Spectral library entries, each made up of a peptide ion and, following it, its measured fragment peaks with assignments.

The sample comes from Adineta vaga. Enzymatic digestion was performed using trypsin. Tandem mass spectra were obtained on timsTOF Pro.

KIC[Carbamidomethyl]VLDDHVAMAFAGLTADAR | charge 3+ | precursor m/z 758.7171
265.129|44
282.183|40
432.218|78 = y4
453.209|56
477.249|172
491.245|640 = b8 2+
492.739|43
526.778|53
533.267|239 = y5
540.780|475 = b9 2+
569.330|41
576.300|729 = b10 2+
576.321|101
612.377|40
614.374|110 = b5
619.813|54
628.324|45
641.821|387 = b11 2+
642.337|51
663.350|54
674.018|40
676.329|41
677.336|858 = b12 2+
686.368|63
694.826|41
703.372|1000 = y7
715.868|42 = y14 2+
729.397|87 = b6
737.370|71
737.869|98
748.395|39
749.715|39
750.872|222 = b13 2+
753.019|51
753.065|40
753.383|65
754.032|39
754.055|63
760.369|83
760.439|499
773.379|44 = y15 2+
774.411|581 = y8
786.395|265 = b14 2+
814.907|111 = b15 2+
844.420|149 = b7
871.951|48
887.930|40
910.409|50
913.964|43
921.477|532 = y9
936.983|43 = y18 2+
957.489|44 = b18 2+
981.482|139 = b8
983.488|89
992.516|281 = y10
1015.499|139
1016.979|70 = y19 2+
1017.486|97 = y19 2+ 13C
1046.038|47
1073.524|98 = y20 2+
1080.551|70 = b9
1123.553|288 = y11
1194.600|238 = y12
1294.667|90
Confidence: 0.99

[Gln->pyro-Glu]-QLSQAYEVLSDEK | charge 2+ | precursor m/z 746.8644
258.145|17 = y2-H2O
276.160|15 = y2
294.143|17 = b3-H2O
311.172|18 = int. LSQ-H2O
312.157|16 = b3
329.180|28 = int. LSQ
364.148|11
391.182|20 = y3
392.186|38
394.210|20
412.214|11
422.201|27 = b4-H2O
440.214|82 = b4
478.215|110 = y4
494.224|22 = b5-NH3
496.233|11
511.253|119 = b5
547.348|17
582.286|10 = y10-H2O 2+
584.378|23
585.262|23
585.284|55
591.300|116 = y5
591.332|14
646.326|18
654.255|12
666.855|10
684.380|10
690.368|108 = y6
727.334|20
729.346|21
729.365|19
737.369|13
739.871|11
739.905|17
748.860|1000
749.345|106
749.382|77
761.417|15
776.370|13
785.343|16 = b7-H2O
803.360|47 = b7
819.408|136 = y7
903.431|11
912.474|21
982.477|148 = y8
1025.543|17
1053.510|56 = y9
1119.589|15
1136.573|12
1164.546|10 = y10-NH3
Confidence: 0.99

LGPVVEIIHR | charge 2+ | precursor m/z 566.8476
212.120|40
245.132|18
257.141|219
285.136|148
295.148|31 = y2-NH3
312.179|35 = y2
325.222|41
339.241|50 = a4
346.176|56
353.220|64 = int. GPVV
367.236|30 = b4
399.242|24
421.283|21
424.242|30
425.238|28 = int. PVVE
425.262|64 = y3
427.237|34
433.269|20 = y7 2+
433.772|23
436.305|18
438.309|59
445.248|51
481.794|233 = y8 2+
482.265|23
483.257|22
498.268|22
504.158|28
510.309|89 = y9 2+
515.228|19
524.717|22
538.345|137 = y4
539.334|21
544.313|34
544.750|24
595.350|51 = b6
603.348|59
621.273|40
638.340|26
646.268|39
648.272|22
649.375|24 = y5-H2O
650.361|23 = y5-NH3
667.389|370 = y5
705.291|21
749.436|28 = y6-NH3
750.419|122
759.344|26
766.459|607 = y6
781.298|73
782.311|32
787.433|18
788.372|25
803.444|36
830.458|22
831.453|28
833.420|19
847.411|23
847.467|1000
865.527|191 = y7
867.522|30
962.578|22 = y8
963.582|41
994.535|77
1019.596|58 = y9
Confidence: 0.99

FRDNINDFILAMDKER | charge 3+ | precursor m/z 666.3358
304.165|18 = y2
304.178|30 = b2
339.665|36 = y5 2+
358.185|17
375.185|68 = y6 2+
380.691|22 = b6 2+
421.180|33
429.691|44 = b7-NH3 2+
431.726|136 = y7 2+
432.257|141 = y3
438.205|222 = b7 2+
488.271|39 = y8 2+
489.230|61
494.712|26
497.742|120
498.210|20
502.732|20 = b8-H2O 2+
503.227|34 = b8-NH3 2+
511.736|102 = b8 2+
512.246|83
530.260|21 = y4-NH3
533.248|117 = b4
545.281|18
547.284|178 = y4
554.283|25
554.788|26
561.804|41 = y9 2+
568.783|43
606.336|30
616.812|18
618.338|60 = a5
624.826|24 = b10 2+
646.330|211 = b5
660.333|29
660.661|58 = parent-NH3 3+
661.296|43 = y5-NH3
678.324|481 = y5
732.341|45 = y6-NH3
745.297|19
749.329|17
749.361|1000 = y6
760.375|113 = b6
762.370|17
777.400|22
802.416|18
803.422|28
844.436|20 = y7-H2O
845.423|25 = y7-NH3
858.369|33 = b7-NH3
862.445|936 = y7
864.464|24
872.429|19
875.401|744 = b7
909.382|19
975.530|207 = y8
994.470|24 = a8
1005.444|46 = b8-NH3
1022.470|472 = b8
1023.440|20
1107.556|54 = a9
1122.604|38 = y9
1135.553|233 = b9
1220.630|17
1248.633|29 = b10
Confidence: 0.99

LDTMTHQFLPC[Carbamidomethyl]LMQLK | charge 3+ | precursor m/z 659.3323
263.099|49
371.175|88 = int. LPC[Carbamidomethyl]
414.186|51 = b7 2+
445.242|123 = y7 2+
445.736|68
446.236|80
457.707|49
464.719|96
465.210|67
473.727|217
474.229|267
478.714|50 = b8-H2O 2+
479.730|87
487.728|71 = b8 2+
492.264|55
585.268|51
599.225|46
599.261|59
605.339|71
630.278|96 = int. PC[Carbamidomethyl]LMQ
632.378|139 = y5
639.441|52
652.379|53
655.898|54
660.976|50
672.812|48 = b11 2+
699.314|57 = b6
708.378|52
718.337|88
718.424|57
743.364|54 = int. PC[Carbamidomethyl]LMQL
745.428|52
746.323|95
758.372|53
758.392|73 = y12 2+
770.986|75
792.412|165 = y6
823.928|47 = y13 2+
824.918|67
827.372|197 = b7
829.367|54
859.415|99
861.358|81
865.926|82 = y14-NH3 2+
873.432|47
874.433|117 = y14 2+
875.451|167
888.425|51
888.451|106
888.946|208
889.461|1000 = y7
891.461|228
907.439|53
922.961|99 = y15-H2O 2+
923.447|107 = y15-NH3 2+
923.937|67
931.955|293 = y15 2+
932.424|50
932.462|505 = y15 2+ 13C
957.431|48 = b8-NH3
974.438|367 = b8
975.469|53
1087.528|131 = b9
1089.514|61
Confidence: 0.99

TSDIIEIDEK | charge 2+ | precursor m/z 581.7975
225.098|50
243.132|43
258.144|69 = y2-H2O
276.159|48 = y2
279.107|47
286.105|47 = b3-H2O
304.116|262 = b3
356.222|49 = int. IIE
358.154|49
379.200|43
389.207|197 = a4
391.185|101 = y3
394.241|63
399.189|101 = b4-H2O
406.722|45
417.202|68 = b4
442.146|43
461.243|42
464.313|56
466.162|46
471.248|121 = int. DIIE
472.295|41
475.231|46
492.308|129
504.268|196 = y4
506.231|49
523.264|67
550.209|47
559.292|50
559.736|52
561.794|55
575.641|54
575.667|43
576.261|53
593.350|114
602.324|42
605.341|63
606.357|43
615.300|112 = y5-H2O
621.302|95
630.380|82
633.313|485 = y5
641.316|42 = b6-H2O
658.301|66
682.423|55
715.309|80
721.409|43
730.391|51
746.394|1000 = y6
777.445|54
780.471|67
786.411|50
805.441|52
823.480|53
831.457|42
859.481|355 = y7
869.430|52 = b8-H2O
892.484|101
926.462|43
957.482|43 = y8-NH3
974.503|460 = y8
1021.527|60
1043.523|67 = y9-H2O
1061.538|180 = y9
Confidence: 0.99